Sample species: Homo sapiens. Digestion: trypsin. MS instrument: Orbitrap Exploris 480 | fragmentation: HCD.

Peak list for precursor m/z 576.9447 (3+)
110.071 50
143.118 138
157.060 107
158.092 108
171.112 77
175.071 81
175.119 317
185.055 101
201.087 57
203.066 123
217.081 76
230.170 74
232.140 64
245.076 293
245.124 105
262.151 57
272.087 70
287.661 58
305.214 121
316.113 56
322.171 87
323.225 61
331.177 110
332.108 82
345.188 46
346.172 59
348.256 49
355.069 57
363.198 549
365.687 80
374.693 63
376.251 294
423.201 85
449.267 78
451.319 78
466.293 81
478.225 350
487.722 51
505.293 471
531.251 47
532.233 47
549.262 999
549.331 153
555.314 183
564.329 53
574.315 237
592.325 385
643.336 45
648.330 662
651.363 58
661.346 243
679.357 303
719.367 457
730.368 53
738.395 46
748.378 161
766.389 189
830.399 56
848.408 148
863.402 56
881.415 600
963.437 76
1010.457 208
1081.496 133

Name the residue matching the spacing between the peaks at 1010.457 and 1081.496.
The distance between the peaks is 71.039, which fits the residue mass of alanine (A), 71.037.

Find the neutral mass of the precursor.
By the relation M = (m/z − 1.00728) × 3, M is 1727.812 Da.

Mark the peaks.
m/z 175.12: y1 +R
m/z 262.15: y2 +S
m/z 363.20: y3 +T
m/z 478.23: y4 +D
m/z 549.26: y5 +A
m/z 648.33: y6 +V
m/z 719.37: y7 +A
m/z 848.41: y8 +E
m/z 963.44: y9 +D
m/z 376.25: b1 +[+304.2071]-A
m/z 505.29: b2 +E
m/z 592.33: b3 +S
m/z 679.36: b4 +S
m/z 766.39: b5 +S
m/z 881.42: b6 +D
m/z 1010.46: b7 +E
m/z 1081.50: b8 +A
m/z 158.09: y1-NH3
m/z 245.12: y2-NH3
m/z 345.19: y3-H2O
m/z 346.17: y3-NH3
m/z 531.25: y5-H2O
m/z 532.23: y5-NH3
m/z 830.40: y8-H2O
m/z 574.32: b3-H2O
m/z 661.35: b4-H2O
m/z 748.38: b5-H2O
m/z 863.40: b6-H2O
m/z 348.26: a1
m/z 564.33: a3
m/z 651.36: a4
m/z 738.40: a5
m/z 143.12: int(AV-CO)
m/z 157.06: int(SS-H2O)
m/z 171.11: int(AV)
m/z 175.07: int(SS)
m/z 185.06: int(SD-H2O)
m/z 201.09: int(EA)
m/z 203.07: int(SD)
m/z 217.08: int(ES)
m/z 245.08: int(DE)
m/z 316.11: int(DEA)
m/z 332.11: int(SDE)
m/z 305.21: tag ion

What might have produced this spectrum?
[+304.2071]-AESSSDEAVADTSR
Confidence: almost certain

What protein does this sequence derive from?
Laminin subunit alpha-4 (LAMA4, Q16363), residues 683 to 696.

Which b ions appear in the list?
b1, b2, b3, b4, b5, b6, b7 and b8.